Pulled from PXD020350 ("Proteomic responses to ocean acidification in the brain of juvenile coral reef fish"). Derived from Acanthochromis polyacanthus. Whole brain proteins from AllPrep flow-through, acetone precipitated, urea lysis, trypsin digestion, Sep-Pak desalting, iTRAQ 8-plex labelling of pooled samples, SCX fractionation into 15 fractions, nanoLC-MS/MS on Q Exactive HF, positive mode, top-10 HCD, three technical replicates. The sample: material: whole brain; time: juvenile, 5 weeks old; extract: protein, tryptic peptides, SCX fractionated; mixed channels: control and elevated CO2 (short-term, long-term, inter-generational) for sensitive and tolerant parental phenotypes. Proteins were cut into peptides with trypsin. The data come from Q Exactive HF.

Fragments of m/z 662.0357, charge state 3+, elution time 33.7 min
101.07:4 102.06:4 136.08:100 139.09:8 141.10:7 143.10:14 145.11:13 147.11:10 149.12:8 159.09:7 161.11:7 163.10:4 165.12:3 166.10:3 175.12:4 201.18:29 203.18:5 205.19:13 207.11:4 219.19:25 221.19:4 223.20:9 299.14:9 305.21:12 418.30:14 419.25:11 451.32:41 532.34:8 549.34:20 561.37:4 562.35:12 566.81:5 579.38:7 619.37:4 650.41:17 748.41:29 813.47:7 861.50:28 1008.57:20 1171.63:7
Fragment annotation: 101.07: imm Q, 102.06: imm E, 136.08: imm Y, 305.21: intact tag, 419.25: b1+, 451.32: y1+, 532.34: b2+, 561.37: y2-H2O+, 562.35: y2-NH3+, 579.38: y2+, 619.37: b3+, 650.41: y3+, 748.41: b4+, 813.47: y4+, 861.50: b5+, 1008.57: b6+, 1171.63: b7+
Candidates:
1) (+304.21)-NISELFYYAQK(+304.21) (almost certain)
Mods: an iTRAQ 8-plex tag on the N-terminus and an iTRAQ 8-plex tag on K11
Molecular formula: C79[13C]14H142N20[15N]2O25
Monoisotopic mass: 1983.0927 Da
Precursor error: -3.7 ppm
Matched intensity: 59%
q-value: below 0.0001